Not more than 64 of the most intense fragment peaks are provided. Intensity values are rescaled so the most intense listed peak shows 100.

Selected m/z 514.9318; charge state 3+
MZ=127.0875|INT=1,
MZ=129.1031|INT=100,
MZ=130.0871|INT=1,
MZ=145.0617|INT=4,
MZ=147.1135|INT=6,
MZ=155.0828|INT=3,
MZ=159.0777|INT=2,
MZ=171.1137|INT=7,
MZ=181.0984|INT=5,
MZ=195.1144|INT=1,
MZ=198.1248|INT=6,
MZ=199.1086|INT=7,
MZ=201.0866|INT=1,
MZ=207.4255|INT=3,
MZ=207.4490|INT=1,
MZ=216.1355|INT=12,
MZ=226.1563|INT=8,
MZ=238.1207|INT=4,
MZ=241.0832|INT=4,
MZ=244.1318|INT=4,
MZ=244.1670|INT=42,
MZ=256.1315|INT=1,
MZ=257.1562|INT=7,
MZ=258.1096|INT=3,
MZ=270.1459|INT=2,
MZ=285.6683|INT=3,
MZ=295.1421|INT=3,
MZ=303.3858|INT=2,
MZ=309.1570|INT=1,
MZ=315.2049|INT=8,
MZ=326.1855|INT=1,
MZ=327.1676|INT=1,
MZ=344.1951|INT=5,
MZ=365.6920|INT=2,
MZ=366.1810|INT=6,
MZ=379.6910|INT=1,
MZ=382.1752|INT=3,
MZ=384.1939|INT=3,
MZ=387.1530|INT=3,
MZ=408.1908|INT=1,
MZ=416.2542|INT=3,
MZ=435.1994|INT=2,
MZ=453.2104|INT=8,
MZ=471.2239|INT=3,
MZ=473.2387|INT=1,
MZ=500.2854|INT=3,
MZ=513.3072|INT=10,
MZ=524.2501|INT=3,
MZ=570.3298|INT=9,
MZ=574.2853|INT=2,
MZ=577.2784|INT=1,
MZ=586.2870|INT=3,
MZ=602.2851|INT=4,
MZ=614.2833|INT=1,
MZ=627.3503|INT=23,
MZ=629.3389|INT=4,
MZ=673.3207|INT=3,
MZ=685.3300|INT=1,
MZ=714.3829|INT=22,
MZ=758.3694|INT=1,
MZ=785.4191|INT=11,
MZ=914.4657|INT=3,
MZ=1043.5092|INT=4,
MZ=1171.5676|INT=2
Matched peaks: 147.1135: y(1) +K | 244.1670: y(2) +P | 315.2049: y(3) +A | 416.2542: y(4) +T | 513.3072: y(5) +P | 257.1562: y(5)^2+ | 570.3298: y(6) +G | 285.6683: y(6)^2+ | 627.3503: y(7) +G | 714.3829: y(8) +S | 785.4191: y(9) +A | 914.4657: y(10) +E | 1043.5092: y(11) +E | 1171.5676: y(12) +Q | 586.2870: y(12)^2+ | 244.1318: b(2) +[+57.0215]-VS | 500.2854: b(4) +KQ | 758.3694: b(6) +EE | 379.6910: b(6)^2+ | 130.0871: y(1)-NH3 | 226.1563: y(2)-H2O | 577.2784: y(12)-H2O^2+ | 129.1031: a(1) | 216.1355: a(2) | 127.0875: int GP-CO | 145.0617: int SG | 155.0828: int GP | 159.0777: int AS | 171.1137: int PT-CO | 181.0984: int PT-H2O | 199.1086: int PT | 201.0866: int EA | 238.1207: int GPT-H2O | 256.1315: int GPT | 258.1096: int QE | 270.1459: int PTA | 326.1855: int SKQ-H2O | 327.1676: int GPTA | 344.1951: int SKQ | 387.1530: int QEE | 473.2387: int SKQE
Peptide matches: {"[+57.0215]-VSKQEEASGGPTAPK": 0.70}
Observed mass: 1541.774 Da

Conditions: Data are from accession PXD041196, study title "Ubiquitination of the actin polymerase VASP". Sample from Homo sapiens. The sample: strain: HEK293; material: immunoprecipitated Myc-VASP gel band; genotype: overexpression of Myc-tagged human VASP; treatment: MG-132; dose: 10 µM; time: 1 h; extract: Myc immunoprecipitation. Digestion enzyme: trypsin. MS instrument: Q Exactive HF | fragmentation: HCD.